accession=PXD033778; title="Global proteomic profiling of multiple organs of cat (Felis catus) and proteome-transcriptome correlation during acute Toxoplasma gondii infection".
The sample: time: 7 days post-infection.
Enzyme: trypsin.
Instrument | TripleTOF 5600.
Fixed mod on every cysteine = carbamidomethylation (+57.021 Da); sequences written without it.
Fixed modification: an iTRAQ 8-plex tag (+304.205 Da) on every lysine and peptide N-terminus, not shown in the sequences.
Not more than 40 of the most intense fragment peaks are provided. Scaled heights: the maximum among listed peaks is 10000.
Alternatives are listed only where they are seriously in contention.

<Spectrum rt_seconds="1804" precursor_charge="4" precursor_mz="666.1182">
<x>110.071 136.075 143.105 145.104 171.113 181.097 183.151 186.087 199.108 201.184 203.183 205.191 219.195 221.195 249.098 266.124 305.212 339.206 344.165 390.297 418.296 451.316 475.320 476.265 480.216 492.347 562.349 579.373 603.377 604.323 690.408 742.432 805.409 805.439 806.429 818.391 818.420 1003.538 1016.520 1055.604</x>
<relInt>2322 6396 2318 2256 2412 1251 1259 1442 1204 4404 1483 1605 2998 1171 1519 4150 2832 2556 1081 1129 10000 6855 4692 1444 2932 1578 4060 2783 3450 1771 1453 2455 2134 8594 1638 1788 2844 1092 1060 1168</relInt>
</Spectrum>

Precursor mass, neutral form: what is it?
Evaluating 4 × (m/z − 1.00728) gives 2660.444 Da.

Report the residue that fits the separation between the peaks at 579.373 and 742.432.
Peak-to-peak difference 163.059; matches tyrosine (Y), residue mass 163.063.

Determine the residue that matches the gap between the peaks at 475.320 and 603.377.
The difference is 128.057, which corresponds to glutamine (Q), residue mass 128.059.

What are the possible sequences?
* LGQSDPTPLQHQVDVYQK (99%)

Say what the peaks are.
[(110.071, "immonium H"), (136.075, "immonium Y"), (171.113, "internal PT-CO"), (181.097, "internal PT-H2O"), (186.087, "internal GQ"), (199.108, "internal PT"), (266.124, "internal QH"), (305.212, "whole tag"), (390.297, "a1"), (418.296, "b1"), (451.316, "y1"), (475.320, "b2"), (476.265, "internal PLQH"), (562.349, "y2-NH3"), (579.373, "y2"), (603.377, "b3"), (604.323, "internal PLQHQ"), (690.408, "b4"), (742.432, "y3"), (805.439, "b5"), (1003.538, "b7"), (1055.604, "y6")]

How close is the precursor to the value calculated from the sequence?
The theoretical value, m/z 666.1169, yields a relative error of +2.0 ppm.

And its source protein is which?
Transketolase (TKT, A0ABI7YVR3), residues 250 to 267.

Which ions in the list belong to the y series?
y1, y2, y3 and y6.

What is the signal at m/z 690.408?
m/z 690.408 is labelled b4, which refers to the first 4 residues (LGQS), charge 1+.